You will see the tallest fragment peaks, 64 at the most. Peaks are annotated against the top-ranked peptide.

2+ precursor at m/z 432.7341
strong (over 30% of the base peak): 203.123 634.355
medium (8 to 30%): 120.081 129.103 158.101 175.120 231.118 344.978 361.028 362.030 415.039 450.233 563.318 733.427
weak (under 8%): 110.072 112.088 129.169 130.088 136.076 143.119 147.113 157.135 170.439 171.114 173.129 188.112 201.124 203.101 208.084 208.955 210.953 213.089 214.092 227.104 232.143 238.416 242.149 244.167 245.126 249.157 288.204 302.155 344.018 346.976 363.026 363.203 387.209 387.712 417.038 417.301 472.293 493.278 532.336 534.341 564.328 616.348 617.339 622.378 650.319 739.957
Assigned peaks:
* 175.120 = y1
* 363.203 = y3
* 450.233 = y4
* 563.318 = y5
* 634.355 = y6
* 733.427 = y7
* 231.118 = b2
* 302.155 = b3
* 245.126 = y2-17
* 616.348 = y6-18
* 203.123 = a2
* 143.119 = internal VA-28
* 171.114 = internal VA
* 173.129 = internal LS-28
* 201.124 = internal LS
* 112.088 = Imm-R-17
Proposed sequence: MVALSTSR
ID confidence: 0.99
Formula: C35H65N11O12S
Mass error: +0.2 ppm
Backbone bonds with an ion: 6 of 7
Species: Homo sapiens
Precursor neutral mass: 863.454 Da

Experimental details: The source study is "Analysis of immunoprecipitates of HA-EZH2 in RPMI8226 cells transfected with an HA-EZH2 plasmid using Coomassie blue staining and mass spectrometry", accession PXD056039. Source organism: Homo sapiens. The sample: strain: RPMI8226; material: myeloma cell line immunoprecipitate; genotype: transfected with HA-EZH2 plasmid; treatment: anti-HA immunoprecipitation (bait HA-EZH2); extract: anti-HA immunoprecipitate, SDS-PAGE gel band, trypsin digest. The peptides result from digestion with trypsin. Acquisition: HCD on LTQ Orbitrap.